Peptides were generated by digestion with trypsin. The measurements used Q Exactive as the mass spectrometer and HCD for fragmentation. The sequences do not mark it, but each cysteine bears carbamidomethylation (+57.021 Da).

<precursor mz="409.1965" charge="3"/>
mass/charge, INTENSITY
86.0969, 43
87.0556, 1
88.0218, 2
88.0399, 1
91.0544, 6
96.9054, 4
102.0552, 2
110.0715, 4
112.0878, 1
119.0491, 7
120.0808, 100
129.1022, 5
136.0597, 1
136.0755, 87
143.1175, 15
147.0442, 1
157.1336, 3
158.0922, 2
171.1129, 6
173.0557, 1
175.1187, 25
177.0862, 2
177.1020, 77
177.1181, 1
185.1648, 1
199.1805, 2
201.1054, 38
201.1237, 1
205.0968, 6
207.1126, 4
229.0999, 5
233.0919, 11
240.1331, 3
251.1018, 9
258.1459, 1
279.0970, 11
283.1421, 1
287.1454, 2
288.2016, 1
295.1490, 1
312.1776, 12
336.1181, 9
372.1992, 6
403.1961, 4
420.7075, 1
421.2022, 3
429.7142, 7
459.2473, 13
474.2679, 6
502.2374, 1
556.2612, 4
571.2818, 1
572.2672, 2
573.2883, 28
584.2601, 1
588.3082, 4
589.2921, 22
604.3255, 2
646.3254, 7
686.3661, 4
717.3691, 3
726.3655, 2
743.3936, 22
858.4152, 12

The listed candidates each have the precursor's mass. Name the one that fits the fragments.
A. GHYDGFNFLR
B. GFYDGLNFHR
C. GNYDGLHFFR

B
The number of matched b and y ions is 2 for A, 11 for B and 1 for C.

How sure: confident
Peak labels:
86.10  imm L/I
87.06  imm N
88.04  imm D
110.07  imm H
112.09  imm R-NH3
120.08  imm F
136.08  imm Y
143.12  internal-GL-CO
158.09  y1-NH3
171.11  internal-GL
173.06  internal-DG
175.12  y1
177.10  a2
205.10  b2
251.10  internal-YD-CO
279.10  internal-YD
287.15  y4++
295.15  y2-NH3
312.18  y2
336.12  internal-YDG
372.20  y6++
403.20  precursor-H2O+++
420.71  y7-H2O++
421.20  y7-NH3++
429.71  y7++
459.25  y3
502.24  y8-H2O++
556.26  y4-NH3
573.29  y4
686.37  y5
726.37  y6-NH3
743.39  y6
858.42  y7